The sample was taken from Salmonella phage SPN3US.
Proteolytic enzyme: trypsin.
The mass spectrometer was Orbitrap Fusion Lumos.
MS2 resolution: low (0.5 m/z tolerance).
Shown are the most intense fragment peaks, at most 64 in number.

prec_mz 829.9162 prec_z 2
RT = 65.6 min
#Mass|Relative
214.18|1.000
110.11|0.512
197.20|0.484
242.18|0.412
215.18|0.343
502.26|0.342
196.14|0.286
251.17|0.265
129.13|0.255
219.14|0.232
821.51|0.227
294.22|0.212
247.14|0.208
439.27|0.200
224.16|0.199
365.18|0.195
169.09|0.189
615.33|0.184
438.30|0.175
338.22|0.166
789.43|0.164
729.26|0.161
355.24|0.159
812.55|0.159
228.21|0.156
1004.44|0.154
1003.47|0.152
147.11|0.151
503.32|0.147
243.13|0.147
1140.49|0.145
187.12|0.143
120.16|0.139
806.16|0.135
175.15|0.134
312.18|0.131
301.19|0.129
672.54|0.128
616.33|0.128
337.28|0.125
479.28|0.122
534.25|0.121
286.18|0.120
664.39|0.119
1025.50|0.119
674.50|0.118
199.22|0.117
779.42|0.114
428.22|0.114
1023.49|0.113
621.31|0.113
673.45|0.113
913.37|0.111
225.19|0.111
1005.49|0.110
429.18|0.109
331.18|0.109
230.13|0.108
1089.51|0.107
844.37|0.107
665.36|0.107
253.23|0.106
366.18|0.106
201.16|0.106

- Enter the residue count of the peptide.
  The peptide is 14 residues long.

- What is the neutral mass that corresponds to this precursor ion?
  The expression (m/z − 1.00728) × 2 evaluates to 1657.818 Da.

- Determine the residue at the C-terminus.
  Residue: lysine (K).

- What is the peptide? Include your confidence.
  QILTDNMDILHAM(ox)K (prob. 0.99)

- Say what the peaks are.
  - imm(H), 110.11
- y1-18, 129.13
- y1, 147.11
- a2, 214.18
- b2-18, 224.16
- b2, 242.18
- y2, 294.22
- b3-18, 337.28
- b3-17, 338.22
- b3, 355.24
- y3, 365.18
- a4, 428.22
- b4-18, 438.30
- b4-17, 439.27
- y4, 502.26
- y4 M+1, 503.32
- y5, 615.33
- b8-18, 913.37
- b10-17, 1140.49

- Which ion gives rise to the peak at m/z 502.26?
  m/z 502.26 = y4; the last 4 residues (HAMK), charge 1+.